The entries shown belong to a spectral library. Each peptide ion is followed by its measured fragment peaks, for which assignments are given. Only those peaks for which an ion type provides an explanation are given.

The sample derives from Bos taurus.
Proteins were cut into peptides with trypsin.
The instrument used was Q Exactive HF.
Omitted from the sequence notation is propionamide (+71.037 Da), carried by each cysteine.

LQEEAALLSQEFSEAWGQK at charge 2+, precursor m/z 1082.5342
	225.12: 8 (b2-NH3)
	241.08: 7 (int(EE-H2O))
	242.15: 35 (b2)
	258.11: 8 (int(QE))
	259.09: 6 (int(EE))
	312.12: 7 (int(EEA-H2O))
	330.13: 16 (int(EEA))
	332.19: 28 (y3)
	371.19: 11 (b3)
	387.15: 12 (int(QEE))
	401.17: 8 (int(EEAA))
	518.27: 43 (y4)
	571.27: 6 (b5)
	589.31: 30 (y5)
	614.31: 6 (a6)
	624.30: 8 (b6-H2O)
	625.29: 9 (b6-NH3)
	642.31: 30 (b6)
	718.35: 9 (y6)
	755.38: 21 (b7)
	805.38: 25 (y7)
	868.48: 9 (b8)
	952.44: 25 (y8)
	953.46: 11 (y17-NH3^2)
	1192.55: 12 (y10-NH3)
	1209.54: 22 (y10)
	1278.58: 8 (y11-H2O)
	1296.59: 100 (y11)
	1409.66: 64 (y12)
	1522.76: 29 (y13)
	1593.76: 26 (y14)
	1664.82: 18 (y15)
	1922.92: 7 (y17)
Match confidence: 0.99